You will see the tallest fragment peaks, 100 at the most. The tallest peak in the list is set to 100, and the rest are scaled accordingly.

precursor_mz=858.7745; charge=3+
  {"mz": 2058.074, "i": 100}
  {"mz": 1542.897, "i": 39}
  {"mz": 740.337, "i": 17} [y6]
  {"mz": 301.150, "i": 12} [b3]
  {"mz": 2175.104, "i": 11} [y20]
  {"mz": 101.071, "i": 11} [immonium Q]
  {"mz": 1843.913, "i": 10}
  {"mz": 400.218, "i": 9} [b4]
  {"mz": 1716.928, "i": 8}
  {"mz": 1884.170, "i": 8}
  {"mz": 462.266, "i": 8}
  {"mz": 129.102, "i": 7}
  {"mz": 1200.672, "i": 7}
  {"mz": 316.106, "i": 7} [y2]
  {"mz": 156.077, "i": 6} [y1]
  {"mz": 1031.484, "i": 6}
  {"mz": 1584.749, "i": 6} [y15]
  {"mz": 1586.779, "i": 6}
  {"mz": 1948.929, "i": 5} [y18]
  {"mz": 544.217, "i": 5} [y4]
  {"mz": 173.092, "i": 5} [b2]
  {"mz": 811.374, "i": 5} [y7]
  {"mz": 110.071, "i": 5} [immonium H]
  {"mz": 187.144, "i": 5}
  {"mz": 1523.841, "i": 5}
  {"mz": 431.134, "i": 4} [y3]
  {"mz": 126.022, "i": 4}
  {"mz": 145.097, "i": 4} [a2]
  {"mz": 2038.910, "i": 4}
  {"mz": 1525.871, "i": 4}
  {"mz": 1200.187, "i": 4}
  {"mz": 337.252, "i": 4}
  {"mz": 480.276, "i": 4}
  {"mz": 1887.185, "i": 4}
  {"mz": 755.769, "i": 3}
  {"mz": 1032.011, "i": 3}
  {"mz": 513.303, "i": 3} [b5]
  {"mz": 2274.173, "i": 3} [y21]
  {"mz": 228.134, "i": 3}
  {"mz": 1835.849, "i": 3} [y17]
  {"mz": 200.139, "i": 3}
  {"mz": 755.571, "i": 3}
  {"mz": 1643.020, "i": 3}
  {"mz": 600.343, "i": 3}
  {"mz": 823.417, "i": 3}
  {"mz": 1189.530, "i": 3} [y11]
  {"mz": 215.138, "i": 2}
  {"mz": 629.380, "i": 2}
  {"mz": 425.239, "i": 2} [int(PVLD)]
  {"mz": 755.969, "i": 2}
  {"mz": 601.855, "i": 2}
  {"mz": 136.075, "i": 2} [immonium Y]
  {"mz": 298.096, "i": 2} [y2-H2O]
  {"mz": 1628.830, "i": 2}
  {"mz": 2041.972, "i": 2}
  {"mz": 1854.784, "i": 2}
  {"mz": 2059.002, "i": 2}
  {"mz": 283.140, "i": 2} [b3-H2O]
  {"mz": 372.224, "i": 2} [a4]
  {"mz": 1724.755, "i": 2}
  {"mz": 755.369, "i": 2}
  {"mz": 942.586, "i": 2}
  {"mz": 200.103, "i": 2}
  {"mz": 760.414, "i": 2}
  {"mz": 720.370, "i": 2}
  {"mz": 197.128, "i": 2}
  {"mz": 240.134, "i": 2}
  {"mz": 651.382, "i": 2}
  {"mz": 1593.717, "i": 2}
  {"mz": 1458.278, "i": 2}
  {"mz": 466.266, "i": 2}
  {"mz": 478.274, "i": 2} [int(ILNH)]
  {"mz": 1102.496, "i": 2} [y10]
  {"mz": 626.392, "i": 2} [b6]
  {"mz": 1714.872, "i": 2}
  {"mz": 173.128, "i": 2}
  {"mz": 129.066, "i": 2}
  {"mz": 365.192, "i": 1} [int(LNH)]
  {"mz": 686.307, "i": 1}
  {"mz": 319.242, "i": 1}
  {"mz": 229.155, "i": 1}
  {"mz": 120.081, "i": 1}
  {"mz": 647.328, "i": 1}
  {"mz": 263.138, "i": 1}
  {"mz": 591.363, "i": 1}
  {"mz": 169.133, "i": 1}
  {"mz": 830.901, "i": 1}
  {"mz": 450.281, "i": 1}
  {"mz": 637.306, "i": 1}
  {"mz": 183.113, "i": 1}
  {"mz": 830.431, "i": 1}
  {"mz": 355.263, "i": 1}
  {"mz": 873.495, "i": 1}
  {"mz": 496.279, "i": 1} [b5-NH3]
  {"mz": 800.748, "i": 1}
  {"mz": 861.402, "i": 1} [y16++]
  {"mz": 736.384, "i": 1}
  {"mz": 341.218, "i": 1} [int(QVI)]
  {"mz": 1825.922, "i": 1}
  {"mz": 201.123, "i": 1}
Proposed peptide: TAQVIILNHPGQISAGYAPVLDC(cam)H (0.99)
Modifications: carbamidomethylation on C23
Calculated mass: 2573.3060 Da
Error: -1.7 ppm
Intensity explained: 31%
Backbone bonds with an ion: 16 of 23
Protein match: Elongation factor 1-alpha 1 (Eef1a1, P10126)
Position in protein: 341-364
Taxon: Mus musculus

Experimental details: Sample: Mus musculus. No protease step here; the peptides were measured undigested. Data acquired on Q Exactive.